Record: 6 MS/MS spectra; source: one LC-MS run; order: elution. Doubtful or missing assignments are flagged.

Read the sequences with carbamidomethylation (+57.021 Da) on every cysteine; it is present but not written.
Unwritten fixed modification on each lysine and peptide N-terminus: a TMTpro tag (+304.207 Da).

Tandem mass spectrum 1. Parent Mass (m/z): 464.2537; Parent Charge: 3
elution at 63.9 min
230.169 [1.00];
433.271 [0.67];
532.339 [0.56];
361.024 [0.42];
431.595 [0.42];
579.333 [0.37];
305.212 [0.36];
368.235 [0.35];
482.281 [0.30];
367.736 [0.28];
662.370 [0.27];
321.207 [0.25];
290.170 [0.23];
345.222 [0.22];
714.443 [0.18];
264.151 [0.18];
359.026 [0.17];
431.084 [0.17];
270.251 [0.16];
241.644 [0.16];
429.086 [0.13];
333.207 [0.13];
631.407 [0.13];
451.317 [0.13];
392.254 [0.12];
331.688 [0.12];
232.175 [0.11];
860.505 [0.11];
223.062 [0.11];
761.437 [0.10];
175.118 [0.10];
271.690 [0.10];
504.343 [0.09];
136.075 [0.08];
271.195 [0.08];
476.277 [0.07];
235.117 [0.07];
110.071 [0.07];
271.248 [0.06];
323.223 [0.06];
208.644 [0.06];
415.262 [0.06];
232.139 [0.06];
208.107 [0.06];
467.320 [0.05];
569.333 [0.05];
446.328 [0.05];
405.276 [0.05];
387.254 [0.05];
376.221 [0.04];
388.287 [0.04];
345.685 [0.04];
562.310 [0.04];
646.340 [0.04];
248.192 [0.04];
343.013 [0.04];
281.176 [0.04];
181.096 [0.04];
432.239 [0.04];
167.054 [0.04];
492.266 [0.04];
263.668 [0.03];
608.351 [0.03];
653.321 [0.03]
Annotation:
m/z 175.12: y1
m/z 232.14: y2
m/z 345.22: y3
m/z 482.28: y4
m/z 241.64: y4^2
m/z 579.33: y5
m/z 290.17: y5^2
m/z 433.27: b1
m/z 532.34: b2
m/z 631.41: b3
m/z 562.31: y5-NH3
m/z 662.37: y6-H3PO4
m/z 331.69: y6-H3PO4^2
m/z 761.44: y7-H3PO4
m/z 860.51: y8-H3PO4
m/z 714.44: b4-H3PO4
m/z 405.28: a1
m/z 504.34: a2
m/z 431.60: precursor-H3PO4^3
m/z 235.12: int(PH)
m/z 110.07: Imm-H
m/z 305.21: tag ion
Proposed peptide: QVVT[Phospho]PHLGR - near certain
Mods: phosphorylation on T4; Elemental formula: C52[13C]7H101N16[15N]2O18P

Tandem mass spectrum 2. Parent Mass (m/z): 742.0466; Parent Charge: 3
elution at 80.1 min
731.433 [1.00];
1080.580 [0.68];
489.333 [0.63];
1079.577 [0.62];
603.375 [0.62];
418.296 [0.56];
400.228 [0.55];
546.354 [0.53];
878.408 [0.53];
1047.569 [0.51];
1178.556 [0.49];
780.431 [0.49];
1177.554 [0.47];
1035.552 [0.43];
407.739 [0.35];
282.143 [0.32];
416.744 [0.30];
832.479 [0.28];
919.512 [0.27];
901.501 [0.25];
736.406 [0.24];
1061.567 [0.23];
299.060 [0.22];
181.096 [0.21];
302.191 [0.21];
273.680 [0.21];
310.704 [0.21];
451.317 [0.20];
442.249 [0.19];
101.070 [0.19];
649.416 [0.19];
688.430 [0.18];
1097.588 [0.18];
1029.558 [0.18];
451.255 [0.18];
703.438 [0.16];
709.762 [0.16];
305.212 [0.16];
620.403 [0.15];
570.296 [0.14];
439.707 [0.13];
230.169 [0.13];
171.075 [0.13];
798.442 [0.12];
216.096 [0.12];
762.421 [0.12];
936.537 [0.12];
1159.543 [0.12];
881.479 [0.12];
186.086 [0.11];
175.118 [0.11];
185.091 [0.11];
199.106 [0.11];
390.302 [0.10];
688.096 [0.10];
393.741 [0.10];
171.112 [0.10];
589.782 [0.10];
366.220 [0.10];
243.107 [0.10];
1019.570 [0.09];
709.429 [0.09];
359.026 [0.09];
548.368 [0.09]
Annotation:
m/z 175.12: y1
m/z 400.23: y3
m/z 878.41: y7
m/z 439.71: y7^2
m/z 1177.55: y10
m/z 418.30: b1
m/z 489.33: b2
m/z 546.35: b3
m/z 603.38: b4
m/z 731.43: b5
m/z 832.48: b6
m/z 919.51: b7
m/z 1047.57: b8
m/z 570.30: y5-H3PO4
m/z 780.43: y7-H3PO4
m/z 881.48: y8-H3PO4
m/z 1079.58: y10-H3PO4
m/z 1159.54: y10-H2O
m/z 901.50: b7-H2O
m/z 1029.56: b8-H2O
m/z 390.30: a1
m/z 703.44: a5
m/z 1019.57: a8
m/z 171.11: int(PT-CO)
m/z 181.10: int(PT-H2O)
m/z 186.09: int(GQ)
m/z 199.11: int(PT)
m/z 216.10: int(SQ)
m/z 243.11: int(GGQ)
m/z 101.07: Imm-Q
m/z 305.21: tag ion
m/z 1080.58: y10-H3PO4 13C
m/z 1178.56: y10 13C
Proposed peptide: LAGGQTSQPTTPLTS[Phospho]PQR - very likely; LAGGQTSQPTTPLT[Phospho]SPQR - long shot
Mods: phosphorylation on S15; Elemental formula: C85[13C]7H156N25[15N]2O34P

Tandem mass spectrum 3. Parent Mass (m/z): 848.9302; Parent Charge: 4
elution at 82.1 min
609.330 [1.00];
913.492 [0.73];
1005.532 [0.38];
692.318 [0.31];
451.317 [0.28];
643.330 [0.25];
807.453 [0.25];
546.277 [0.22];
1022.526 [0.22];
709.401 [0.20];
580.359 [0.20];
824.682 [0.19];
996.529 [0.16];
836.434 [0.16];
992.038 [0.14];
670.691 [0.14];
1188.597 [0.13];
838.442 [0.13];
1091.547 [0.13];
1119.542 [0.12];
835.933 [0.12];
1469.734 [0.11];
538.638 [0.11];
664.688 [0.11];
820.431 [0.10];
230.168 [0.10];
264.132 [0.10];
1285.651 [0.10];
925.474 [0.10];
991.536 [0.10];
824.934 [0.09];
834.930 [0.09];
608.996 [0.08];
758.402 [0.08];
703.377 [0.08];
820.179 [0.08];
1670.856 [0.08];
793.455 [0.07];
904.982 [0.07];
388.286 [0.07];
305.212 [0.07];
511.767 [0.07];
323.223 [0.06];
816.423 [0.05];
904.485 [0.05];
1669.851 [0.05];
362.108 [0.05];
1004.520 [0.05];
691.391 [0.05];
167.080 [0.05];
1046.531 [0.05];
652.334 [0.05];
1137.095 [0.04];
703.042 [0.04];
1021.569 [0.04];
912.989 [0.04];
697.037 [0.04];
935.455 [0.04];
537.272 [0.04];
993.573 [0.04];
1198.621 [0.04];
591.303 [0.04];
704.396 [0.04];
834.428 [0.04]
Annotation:
m/z 451.32: y1
m/z 580.36: y2
m/z 709.40: y3
m/z 838.44: y4
m/z 925.47: y5
m/z 1022.53: y6
m/z 511.77: y6^2
m/z 692.32: y9^2
m/z 704.40: b3
m/z 1021.57: b6
m/z 591.30: b7^2
m/z 807.45: b8^2
m/z 538.64: b8^3
m/z 913.49: b10^2
m/z 609.33: b10^3
m/z 1005.53: b12^2
m/z 670.69: b12^3
m/z 703.04: b13^3
m/z 691.39: y3-H2O
m/z 820.43: y4-H2O
m/z 1004.52: y6-H2O
m/z 1091.55: y7-H3PO4
m/z 546.28: y7-H3PO4^2
m/z 1188.60: y8-H3PO4
m/z 1285.65: y9-H3PO4
m/z 643.33: y9-H3PO4^2
m/z 1469.73: y11-H3PO4
m/z 758.40: b4-NH3
m/z 904.49: b5-H2O
m/z 904.98: b10-NH3^2
m/z 996.53: b12-H2O^2
m/z 1137.10: b15-H3PO4^2
m/z 993.57: a6
m/z 362.11: int(PPS[Phospho])
m/z 305.21: tag ion
m/z 703.38: b13^3 13C
Proposed peptide: RNEAFVCKPDPSPPS[Phospho]PSEEEK - near certain
Mods: phosphorylation on S15; Elemental formula: C126[13C]21H234N31[15N]6O49PS

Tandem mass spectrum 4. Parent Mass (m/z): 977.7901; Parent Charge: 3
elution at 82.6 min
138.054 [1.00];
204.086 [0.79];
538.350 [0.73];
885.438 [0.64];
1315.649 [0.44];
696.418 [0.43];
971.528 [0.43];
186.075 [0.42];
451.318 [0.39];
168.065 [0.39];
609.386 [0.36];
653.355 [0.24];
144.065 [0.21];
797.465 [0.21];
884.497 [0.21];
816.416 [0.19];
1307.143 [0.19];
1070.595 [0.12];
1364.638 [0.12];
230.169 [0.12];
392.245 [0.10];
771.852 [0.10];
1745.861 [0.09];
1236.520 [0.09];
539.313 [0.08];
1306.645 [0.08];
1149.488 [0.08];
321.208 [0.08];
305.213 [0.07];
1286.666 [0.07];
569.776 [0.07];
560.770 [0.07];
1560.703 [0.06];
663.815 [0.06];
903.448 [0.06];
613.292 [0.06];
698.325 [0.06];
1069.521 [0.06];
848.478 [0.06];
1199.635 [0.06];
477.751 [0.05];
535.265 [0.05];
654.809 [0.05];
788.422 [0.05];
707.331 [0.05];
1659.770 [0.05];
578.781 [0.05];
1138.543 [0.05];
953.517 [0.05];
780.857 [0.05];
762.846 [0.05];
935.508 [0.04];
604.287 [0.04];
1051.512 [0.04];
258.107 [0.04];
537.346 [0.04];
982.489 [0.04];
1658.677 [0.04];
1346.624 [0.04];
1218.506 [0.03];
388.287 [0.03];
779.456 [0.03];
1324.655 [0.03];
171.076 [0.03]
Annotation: -
Proposed peptide: unassigned

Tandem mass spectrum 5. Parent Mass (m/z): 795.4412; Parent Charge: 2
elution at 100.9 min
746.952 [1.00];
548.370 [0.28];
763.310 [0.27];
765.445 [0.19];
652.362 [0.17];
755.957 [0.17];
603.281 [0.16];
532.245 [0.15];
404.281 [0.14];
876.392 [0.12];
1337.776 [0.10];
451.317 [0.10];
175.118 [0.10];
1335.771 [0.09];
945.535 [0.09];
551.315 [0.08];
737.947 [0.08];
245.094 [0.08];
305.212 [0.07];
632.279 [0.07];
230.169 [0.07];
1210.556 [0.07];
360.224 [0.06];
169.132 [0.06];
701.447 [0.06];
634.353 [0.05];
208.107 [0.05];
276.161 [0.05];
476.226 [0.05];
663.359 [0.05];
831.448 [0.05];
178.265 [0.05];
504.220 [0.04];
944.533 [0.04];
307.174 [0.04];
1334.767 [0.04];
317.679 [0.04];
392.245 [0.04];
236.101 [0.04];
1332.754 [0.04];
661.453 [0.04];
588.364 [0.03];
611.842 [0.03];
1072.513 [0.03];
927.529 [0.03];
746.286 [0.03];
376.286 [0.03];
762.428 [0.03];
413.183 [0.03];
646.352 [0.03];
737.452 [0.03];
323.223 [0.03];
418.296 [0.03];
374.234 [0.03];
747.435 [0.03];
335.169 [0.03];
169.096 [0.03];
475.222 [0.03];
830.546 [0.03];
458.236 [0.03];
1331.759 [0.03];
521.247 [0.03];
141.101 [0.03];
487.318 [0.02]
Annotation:
m/z 451.32: y1
m/z 548.37: y2
m/z 661.45: y3
m/z 392.25: b1
m/z 663.36: b4
m/z 762.43: b5
m/z 831.45: b6-H3PO4
m/z 944.53: b7-H3PO4
m/z 305.21: tag ion
Proposed peptide: SGVDVS[Phospho]LPK - very likely
Mods: phosphorylation on S6; Elemental formula: C55[13C]14H119N12[15N]4O23P

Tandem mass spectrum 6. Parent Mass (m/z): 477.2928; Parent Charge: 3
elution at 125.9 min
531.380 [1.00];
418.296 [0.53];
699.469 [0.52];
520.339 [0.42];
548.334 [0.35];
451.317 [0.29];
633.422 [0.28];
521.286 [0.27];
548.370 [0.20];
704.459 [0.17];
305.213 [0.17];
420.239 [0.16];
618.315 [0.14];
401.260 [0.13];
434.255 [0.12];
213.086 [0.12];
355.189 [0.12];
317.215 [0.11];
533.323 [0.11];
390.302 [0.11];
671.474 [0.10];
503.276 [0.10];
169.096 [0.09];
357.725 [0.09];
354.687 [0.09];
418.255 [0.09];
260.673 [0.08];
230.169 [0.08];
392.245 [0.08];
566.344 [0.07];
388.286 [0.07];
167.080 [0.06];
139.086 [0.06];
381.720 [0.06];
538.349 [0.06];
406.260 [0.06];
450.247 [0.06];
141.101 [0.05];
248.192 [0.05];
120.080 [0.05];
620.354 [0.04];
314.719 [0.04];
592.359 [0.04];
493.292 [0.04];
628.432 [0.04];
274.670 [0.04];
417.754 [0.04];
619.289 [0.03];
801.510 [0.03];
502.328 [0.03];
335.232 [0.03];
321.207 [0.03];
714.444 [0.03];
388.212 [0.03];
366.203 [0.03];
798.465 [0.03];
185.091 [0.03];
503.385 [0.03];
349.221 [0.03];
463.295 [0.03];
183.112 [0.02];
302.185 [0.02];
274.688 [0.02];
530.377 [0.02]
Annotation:
m/z 451.32: y1
m/z 618.32: y2
m/z 366.20: y3^2
m/z 450.25: y5^2
m/z 418.30: b1
m/z 531.38: b2
m/z 628.43: b3
m/z 699.47: b4
m/z 520.34: y2-H3PO4
m/z 260.67: y2-H3PO4^2
m/z 633.42: y3-H3PO4
m/z 317.22: y3-H3PO4^2
m/z 704.46: y4-H3PO4
m/z 801.51: y5-H3PO4
m/z 401.26: y5-H3PO4^2
m/z 390.30: a1
m/z 503.39: a2
m/z 671.47: a4
m/z 141.10: int(PA-CO)
m/z 169.10: int(PA)
m/z 305.21: tag ion
Proposed peptide: ILPALS[Phospho]K - very likely; LLPAIS[Phospho]K - long shot
Mods: phosphorylation on S6; Elemental formula: C51[13C]14H115N10[15N]4O18P

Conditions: Phosphoproteomics runs (pSer/pThr/pTyr) of TMT-labelled multiplexed samples, acquired in several TMT batches, each fractionated before LC-MS. Conditions of this sample: fraction: 1. Proteins were subjected to digestion with trypsin. Dissociation method: HCD.